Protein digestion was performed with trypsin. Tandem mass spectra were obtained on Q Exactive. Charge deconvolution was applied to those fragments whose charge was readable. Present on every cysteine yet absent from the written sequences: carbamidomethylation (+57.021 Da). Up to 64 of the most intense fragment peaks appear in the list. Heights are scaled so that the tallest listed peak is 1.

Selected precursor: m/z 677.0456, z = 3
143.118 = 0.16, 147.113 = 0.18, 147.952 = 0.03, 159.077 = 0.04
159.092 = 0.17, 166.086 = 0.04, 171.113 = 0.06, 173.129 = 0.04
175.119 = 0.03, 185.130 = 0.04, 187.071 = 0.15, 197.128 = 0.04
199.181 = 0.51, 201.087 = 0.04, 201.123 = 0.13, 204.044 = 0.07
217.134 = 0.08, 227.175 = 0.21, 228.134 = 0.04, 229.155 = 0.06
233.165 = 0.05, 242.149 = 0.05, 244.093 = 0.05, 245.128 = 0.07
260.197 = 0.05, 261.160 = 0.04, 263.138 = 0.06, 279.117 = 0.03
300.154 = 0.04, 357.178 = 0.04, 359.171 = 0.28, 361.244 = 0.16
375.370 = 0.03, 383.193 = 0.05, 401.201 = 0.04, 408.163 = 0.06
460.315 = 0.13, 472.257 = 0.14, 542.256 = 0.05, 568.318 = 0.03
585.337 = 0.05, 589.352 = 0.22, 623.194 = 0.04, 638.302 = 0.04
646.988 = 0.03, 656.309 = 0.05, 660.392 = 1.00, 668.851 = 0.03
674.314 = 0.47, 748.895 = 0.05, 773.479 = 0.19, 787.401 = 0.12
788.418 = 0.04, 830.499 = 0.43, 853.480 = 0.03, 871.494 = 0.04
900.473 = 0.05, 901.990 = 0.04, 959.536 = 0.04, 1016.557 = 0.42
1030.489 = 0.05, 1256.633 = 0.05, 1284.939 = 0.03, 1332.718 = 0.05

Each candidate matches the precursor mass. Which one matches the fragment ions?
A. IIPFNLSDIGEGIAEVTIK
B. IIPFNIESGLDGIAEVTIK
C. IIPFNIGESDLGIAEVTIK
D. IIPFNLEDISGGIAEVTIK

The peptide is IIPFNLSDIGEGIAEVTIK (A). Matched b and y ions stand at 15 for A, 12 for B, 12 for C and 12 for D.

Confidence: near certain, 99%
What each peak is: 147.113 y1 +K; 260.197 y2 +I; 361.244 y3 +T; 460.315 y4 +V; 589.352 y5 +E; 660.392 y6 +A; 773.479 y7 +I; 830.499 y8 +G; 959.536 y9 +E; 1016.557 y10 +G; 901.990 y17^2; 227.175 b2 +II; 585.337 b5 +PFN; 900.473 b8 +LSD; 1256.633 b12; 568.318 b5-NH3; 199.181 a2; 143.118 int. IG-CO; 159.077 int. GE-CO; 171.113 int. IG; 173.129 int. LS-CO; 185.130 int. IA; 187.071 int. GE; 201.087 int. AE; 201.123 int. LS; 217.134 int. PF-CO; 228.134 int. NL; 242.149 int. GIA; 244.093 int. GEG; 245.128 int. PF; 300.154 int. IGE; 357.178 int. IGEG; 359.171 int. PFN; 401.201 int. AEVT; 472.257 int. IPFN; 674.314 int. PFNLSD